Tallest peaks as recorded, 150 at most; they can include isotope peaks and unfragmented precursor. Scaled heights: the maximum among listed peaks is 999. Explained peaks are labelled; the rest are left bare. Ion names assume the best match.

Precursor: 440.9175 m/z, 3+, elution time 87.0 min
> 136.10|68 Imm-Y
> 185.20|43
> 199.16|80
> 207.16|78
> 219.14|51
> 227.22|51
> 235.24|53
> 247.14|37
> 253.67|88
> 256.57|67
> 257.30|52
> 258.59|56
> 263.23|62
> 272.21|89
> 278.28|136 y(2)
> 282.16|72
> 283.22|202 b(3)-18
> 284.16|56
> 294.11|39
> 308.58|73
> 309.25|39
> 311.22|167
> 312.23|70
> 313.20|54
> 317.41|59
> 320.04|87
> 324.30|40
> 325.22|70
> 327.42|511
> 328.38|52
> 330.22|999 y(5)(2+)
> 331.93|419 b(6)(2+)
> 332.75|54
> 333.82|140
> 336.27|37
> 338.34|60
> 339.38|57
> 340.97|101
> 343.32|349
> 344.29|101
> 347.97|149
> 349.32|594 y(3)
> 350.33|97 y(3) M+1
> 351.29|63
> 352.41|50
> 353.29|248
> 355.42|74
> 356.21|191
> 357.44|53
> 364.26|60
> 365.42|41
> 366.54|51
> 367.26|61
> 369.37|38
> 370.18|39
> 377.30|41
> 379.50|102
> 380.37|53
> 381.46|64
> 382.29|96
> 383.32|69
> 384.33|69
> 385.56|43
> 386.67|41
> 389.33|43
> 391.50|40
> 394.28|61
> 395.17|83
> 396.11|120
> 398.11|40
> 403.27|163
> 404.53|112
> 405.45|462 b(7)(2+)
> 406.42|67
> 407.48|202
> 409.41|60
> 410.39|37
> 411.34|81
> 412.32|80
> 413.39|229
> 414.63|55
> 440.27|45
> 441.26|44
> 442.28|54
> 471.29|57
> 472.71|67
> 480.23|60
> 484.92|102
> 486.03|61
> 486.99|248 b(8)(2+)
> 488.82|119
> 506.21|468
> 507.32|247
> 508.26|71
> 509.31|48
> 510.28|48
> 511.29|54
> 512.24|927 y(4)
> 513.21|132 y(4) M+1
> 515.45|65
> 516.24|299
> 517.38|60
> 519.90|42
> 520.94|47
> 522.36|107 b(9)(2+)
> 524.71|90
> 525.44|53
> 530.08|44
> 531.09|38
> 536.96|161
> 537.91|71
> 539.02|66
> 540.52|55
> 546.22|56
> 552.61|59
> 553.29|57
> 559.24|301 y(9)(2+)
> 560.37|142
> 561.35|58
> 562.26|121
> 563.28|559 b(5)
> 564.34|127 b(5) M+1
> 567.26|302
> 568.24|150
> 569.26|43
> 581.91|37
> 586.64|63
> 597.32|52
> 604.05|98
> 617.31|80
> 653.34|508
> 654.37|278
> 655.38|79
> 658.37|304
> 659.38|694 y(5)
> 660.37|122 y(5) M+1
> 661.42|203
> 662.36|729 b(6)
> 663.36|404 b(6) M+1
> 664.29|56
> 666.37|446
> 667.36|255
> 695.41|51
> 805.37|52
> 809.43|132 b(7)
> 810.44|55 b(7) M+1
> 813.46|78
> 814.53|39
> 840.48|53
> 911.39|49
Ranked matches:
1. K[+4.0251]APDFVFYAPR[+6.0201], 98%
Mods: a SILAC label on K1 and a heavy SILAC label on R11
Chemical formula: C58[13C]6H87[2H]4N15O15
Theoretical neutral mass: 1319.7271 Da
Mass error: +2.7 ppm
Explained intensity: 37%
Bond coverage: 6 of 10
Precursor neutral mass: 1319.731 Da

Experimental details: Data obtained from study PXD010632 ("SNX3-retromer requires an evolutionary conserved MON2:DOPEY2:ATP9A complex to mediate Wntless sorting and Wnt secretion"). The sample was sourced from Homo sapiens. Conditions of this sample: strain: RPE-1; material: cell lysate; extract: GFP nanotrap immunoprecipitation; silac channels: GFP (light), GFP-SNX3 (medium), GFP-SNX12 (heavy). The enzyme used for digestion was trypsin. The instrument was LTQ Orbitrap Velos, and the fragmentation method was CID. The fragment scans are low resolution (about ±0.5 m/z).